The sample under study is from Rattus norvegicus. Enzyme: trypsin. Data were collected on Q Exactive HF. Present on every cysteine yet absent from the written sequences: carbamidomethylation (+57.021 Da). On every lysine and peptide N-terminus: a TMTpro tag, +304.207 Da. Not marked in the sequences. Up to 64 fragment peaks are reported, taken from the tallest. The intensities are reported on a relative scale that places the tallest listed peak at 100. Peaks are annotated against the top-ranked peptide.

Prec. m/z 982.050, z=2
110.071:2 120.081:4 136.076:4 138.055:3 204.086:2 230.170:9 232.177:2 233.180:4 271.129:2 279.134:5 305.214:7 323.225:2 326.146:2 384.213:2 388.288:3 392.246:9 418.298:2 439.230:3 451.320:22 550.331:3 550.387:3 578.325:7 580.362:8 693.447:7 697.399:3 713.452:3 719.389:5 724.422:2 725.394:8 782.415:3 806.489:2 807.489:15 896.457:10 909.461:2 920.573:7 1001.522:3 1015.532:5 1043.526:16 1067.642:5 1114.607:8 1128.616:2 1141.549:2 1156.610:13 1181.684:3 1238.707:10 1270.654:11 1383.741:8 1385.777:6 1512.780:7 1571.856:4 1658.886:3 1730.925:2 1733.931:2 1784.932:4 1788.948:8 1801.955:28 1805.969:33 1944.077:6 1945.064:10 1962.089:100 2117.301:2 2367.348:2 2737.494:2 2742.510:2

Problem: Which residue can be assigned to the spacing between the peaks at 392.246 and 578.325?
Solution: The observed gap, 186.079, agrees with the residue mass of tryptophan (W), 186.079.

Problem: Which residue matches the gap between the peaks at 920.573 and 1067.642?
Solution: The gap equals 147.069 and corresponds to phenylalanine (F), which has a residue mass of 147.068.

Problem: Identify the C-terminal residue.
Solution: Lysine, symbol K.

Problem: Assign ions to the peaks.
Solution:
451.320 → y1 +K
580.362 → y2 +E
693.447 → y3 +L
807.489 → y4 +N
920.573 → y5 +I
1067.642 → y6 +F
1181.684 → y7 +N
1238.707 → y8 +G
1385.777 → y9 +F
1571.856 → y10 +W
392.246 → b1 +S
578.325 → b2 +W
725.394 → b3 +F
782.415 → b4 +G
896.457 → b5 +N
1043.526 → b6 +F
1156.610 → b7 +I
1270.654 → b8 +N
1383.741 → b9 +L
1512.780 → b10 +E
550.331 → a2
697.399 → a3
1015.532 → a6
1128.616 → a7
120.081 → immonium F
305.214 → tag ion

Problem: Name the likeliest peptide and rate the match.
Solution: {"SWFGNFINLEK": "99%"}

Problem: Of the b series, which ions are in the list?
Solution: b1, b2, b3, b4, b5, b6, b7, b8, b9 and b10.

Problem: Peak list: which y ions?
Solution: y1, y2, y3, y4, y5, y6, y7, y8, y9 and y10.

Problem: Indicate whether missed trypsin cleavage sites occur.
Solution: It has none.

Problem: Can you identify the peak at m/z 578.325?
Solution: The signal at m/z 578.325 is annotated b2: the first 2 residues (SW), charge 1+.